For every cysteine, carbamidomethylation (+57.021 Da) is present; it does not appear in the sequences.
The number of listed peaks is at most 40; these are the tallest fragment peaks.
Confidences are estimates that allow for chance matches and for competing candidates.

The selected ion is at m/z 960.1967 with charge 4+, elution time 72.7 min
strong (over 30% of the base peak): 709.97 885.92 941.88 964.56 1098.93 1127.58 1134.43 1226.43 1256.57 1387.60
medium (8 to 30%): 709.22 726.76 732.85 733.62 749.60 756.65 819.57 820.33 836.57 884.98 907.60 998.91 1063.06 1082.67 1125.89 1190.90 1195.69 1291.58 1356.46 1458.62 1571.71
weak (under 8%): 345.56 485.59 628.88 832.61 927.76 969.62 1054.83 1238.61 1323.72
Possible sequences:
1. STDRMLGAHILGAGAGEMINEAALAMEYGASCEDVAR (99%)
Modified residues: only the fixed ones
Molecular formula: C158H257N47O56S4
Monoisotopic mass: 3836.7590 Da
Precursor mass error: -0.3 ppm
Share of listed intensity explained: 84%
Bonds covered: 22 of 36
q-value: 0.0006
Protein match: Dihydrolipoyl dehydrogenase (DLD, A0A6J0SFW3)
Position in protein: 445-481
Taxon: Pogona vitticeps
Neutral mass: 3836.758 Da
Residues the ladder does not order: S1-A8, G12-A13, G14-A15, G16-E17, C32-D34, V35-R37
Ions assigned: 1134.43 [b23++]; 964.56 [y9]; 941.88 [b19++]; 1127.58 [y10]; 1387.60 [y12]; 1256.57 [y11]; 1226.43 [b25++]; 1098.93 [b22++]; 836.57 [y7]; 1458.62 [y13]; 884.98 [b18++]; 1063.06 [b21++]; 709.22 [b21+++]; 1190.90 [b24++]; 998.91 [b20++]; 819.57 [b17++]; 907.60 [y8]; 1356.46 [b27++]; 749.60 [y6]; 726.76 [b15++]; 1195.69 [b11]; 756.65 [b23+++]; 1082.67 [b10]; 1571.71 [y14]; 732.85 [b22+++]; 1291.58 [b26++]; 1238.61 [y11-H2O]; 969.62 [b9]; 628.88 [y11++]; 485.59 [b9++]; 832.61 [b8]; 1323.72 [b13]; 345.56 [y3]

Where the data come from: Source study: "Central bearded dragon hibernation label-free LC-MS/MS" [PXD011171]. Species sampled: Pogona vitticeps. Enzyme used for proteolysis: trypsin. The instrument was Orbitrap Fusion Lumos. Fragments were measured at unit resolution, so match them within 0.5 m/z.